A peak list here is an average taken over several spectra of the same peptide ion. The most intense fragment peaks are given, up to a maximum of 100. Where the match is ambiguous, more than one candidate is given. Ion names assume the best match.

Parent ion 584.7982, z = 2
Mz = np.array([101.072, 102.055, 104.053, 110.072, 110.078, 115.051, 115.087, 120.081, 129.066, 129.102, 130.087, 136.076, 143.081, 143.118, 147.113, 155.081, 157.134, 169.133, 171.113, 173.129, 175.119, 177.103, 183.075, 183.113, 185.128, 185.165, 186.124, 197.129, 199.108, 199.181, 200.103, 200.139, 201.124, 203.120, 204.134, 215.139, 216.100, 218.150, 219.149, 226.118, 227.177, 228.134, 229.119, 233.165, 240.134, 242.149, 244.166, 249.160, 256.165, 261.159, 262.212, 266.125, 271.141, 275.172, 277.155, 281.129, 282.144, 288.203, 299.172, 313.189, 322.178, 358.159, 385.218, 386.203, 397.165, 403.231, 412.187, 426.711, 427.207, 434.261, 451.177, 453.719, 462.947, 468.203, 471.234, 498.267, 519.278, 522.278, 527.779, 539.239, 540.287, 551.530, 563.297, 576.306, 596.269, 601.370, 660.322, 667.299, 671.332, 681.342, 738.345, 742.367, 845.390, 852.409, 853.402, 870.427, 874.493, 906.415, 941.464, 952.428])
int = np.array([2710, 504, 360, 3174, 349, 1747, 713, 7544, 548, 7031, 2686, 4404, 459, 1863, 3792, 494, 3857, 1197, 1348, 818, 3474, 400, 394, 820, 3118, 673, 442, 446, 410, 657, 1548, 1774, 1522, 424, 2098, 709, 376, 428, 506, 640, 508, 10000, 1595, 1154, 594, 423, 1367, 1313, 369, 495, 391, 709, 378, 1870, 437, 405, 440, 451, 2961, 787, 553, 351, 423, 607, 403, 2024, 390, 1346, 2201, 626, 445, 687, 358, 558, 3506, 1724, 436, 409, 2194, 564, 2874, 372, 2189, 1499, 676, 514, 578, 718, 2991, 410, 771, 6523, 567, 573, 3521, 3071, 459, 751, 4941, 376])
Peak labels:
* 147.11 = y1 +K
* 204.13 = y2 +G
* 275.17 = y3 +A
* 403.23 = y4 +Q
* 540.29 = y5 +H
* 671.33 = y6 +M
* 742.37 = y7 +A
* 870.43 = y8 +Q
* 941.46 = y9 +A
* 471.23 = y9^2
* 527.78 = y10^2 +L
* 115.05 = b1 +[+43.0058]-A
* 228.13 = b2 +L
* 299.17 = b3 +A
* 498.27 = b5 +QA
* 129.10 = y1-18
* 130.09 = y1-17
* 186.12 = y2-18
* 385.22 = y4-18
* 386.20 = y4-17
* 853.40 = y8-17
* 427.21 = y8-17^2
* 200.14 = a2
* 129.07 = internal-AG
* 157.13 = internal-LA-28
* 185.13 = internal-LA
* 200.10 = internal-AQ
* 266.13 = internal-HQ
* 271.14 = internal-AQA
* 313.19 = internal-LAQ
* 397.17 = internal-MHQ
* 468.20 = internal-QAMH
* 101.07 = Q immonium
* 104.05 = M immonium
* 110.07 = H immonium
Interpretation: [+43.0058]-ALAQAMHQAGK [very strong]
Modified residues: carbamylation on the N-terminus
Formula: C48H81N17O15S
Calculated mass: 1167.5819 Da
Share of listed intensity explained: 61%
Protein: Glyoxalase ElbB (elbB, P0ABU5)
Location: 119-129
Organism: Escherichia coli

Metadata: The material is from Escherichia coli. The experiment used HCD for fragmentation.